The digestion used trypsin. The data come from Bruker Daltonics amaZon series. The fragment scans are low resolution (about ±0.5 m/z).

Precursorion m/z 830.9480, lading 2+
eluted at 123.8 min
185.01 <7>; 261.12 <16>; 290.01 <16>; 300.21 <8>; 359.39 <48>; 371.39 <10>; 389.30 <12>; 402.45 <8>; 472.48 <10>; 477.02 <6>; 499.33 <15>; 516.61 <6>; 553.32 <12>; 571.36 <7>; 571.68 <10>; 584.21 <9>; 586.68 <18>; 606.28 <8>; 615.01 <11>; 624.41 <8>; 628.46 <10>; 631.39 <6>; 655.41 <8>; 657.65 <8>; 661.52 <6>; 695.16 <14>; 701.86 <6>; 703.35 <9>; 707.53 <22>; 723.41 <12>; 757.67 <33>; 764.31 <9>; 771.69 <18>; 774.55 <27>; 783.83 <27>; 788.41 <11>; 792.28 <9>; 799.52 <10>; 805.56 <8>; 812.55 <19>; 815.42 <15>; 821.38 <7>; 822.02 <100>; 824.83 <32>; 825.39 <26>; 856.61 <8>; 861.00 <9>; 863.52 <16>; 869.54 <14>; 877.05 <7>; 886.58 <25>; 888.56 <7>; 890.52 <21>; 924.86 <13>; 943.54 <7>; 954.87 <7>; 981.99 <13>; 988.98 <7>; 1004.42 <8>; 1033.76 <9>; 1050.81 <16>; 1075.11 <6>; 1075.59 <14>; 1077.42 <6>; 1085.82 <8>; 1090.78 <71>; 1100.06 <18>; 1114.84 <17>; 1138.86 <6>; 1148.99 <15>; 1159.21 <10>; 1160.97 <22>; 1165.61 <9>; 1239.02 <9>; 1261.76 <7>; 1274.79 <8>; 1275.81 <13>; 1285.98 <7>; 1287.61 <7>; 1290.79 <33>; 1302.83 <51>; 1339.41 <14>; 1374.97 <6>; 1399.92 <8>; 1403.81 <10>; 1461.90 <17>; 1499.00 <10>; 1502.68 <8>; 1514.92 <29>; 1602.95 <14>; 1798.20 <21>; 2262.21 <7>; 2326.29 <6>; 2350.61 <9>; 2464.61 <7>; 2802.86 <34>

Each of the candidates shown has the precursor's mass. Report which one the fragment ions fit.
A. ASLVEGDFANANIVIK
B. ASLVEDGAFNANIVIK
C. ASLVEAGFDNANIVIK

C fits best. b and y ions with a match: 14 for A, 15 for B and 19 for C.

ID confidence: secure, 99%
What each peak is: precursor-H2O++ 822.02 | y10+ 1090.78 | b13+ 1302.83 | y3+ 359.39 | y12+ 1290.79 | b15+ 1514.92 | y8+ 886.58 | b9+ 890.52 | y5+ 586.68 | y7+ 771.69 | y8-NH3+ 869.54 | b11+ 1075.59 | b6-H2O+ 553.32 | b7+ 628.46 | b4+ 371.39 | y4+ 472.48 | y9+ 1033.76 | y6+ 657.65 | a13+ 1274.79 | b6+ 571.36